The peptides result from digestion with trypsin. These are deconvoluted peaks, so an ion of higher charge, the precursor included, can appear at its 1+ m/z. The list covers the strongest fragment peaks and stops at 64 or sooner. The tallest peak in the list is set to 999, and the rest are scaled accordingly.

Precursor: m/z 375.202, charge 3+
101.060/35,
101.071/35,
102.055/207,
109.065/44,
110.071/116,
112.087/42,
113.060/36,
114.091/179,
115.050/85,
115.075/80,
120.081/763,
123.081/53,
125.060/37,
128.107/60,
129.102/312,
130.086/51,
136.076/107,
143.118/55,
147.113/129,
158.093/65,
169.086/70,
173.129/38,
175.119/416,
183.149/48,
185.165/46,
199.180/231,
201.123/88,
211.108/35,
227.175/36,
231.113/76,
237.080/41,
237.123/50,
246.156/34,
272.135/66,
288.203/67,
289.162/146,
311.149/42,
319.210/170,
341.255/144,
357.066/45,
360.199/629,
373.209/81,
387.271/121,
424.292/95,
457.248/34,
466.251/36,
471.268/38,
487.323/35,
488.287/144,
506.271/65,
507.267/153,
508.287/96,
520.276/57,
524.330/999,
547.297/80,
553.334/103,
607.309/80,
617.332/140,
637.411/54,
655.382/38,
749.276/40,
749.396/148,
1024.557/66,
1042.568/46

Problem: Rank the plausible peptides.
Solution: KLVM(ox)EFANR (99%)

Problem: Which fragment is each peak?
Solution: 120.081 immonium F, 360.199 y3, 175.119 y1, 102.055 immonium E, 507.267 y4, 289.162 y2, 341.255 b3, 488.287 b4, 617.332 b5, 553.334 b5-CH4SO, 424.292 b4-CH4SO, 272.135 y2-NH3, 158.093 y1-NH3, 112.087 immonium R-NH3, 471.268 b4-NH3

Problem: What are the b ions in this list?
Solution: b3, b4 and b5.

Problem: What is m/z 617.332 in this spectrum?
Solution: The peak at m/z 617.332 is assigned to b5, which represents the first 5 residues (KLVME), charge 1+.

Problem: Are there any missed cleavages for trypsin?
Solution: Missed after K1; count 1.

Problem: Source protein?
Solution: FRIGIDA-like protein (LOC104217606, A0A1U7VML4, Nicotiana sylvestris), residues 262 to 270 (not unique: other genes encoding it, 2).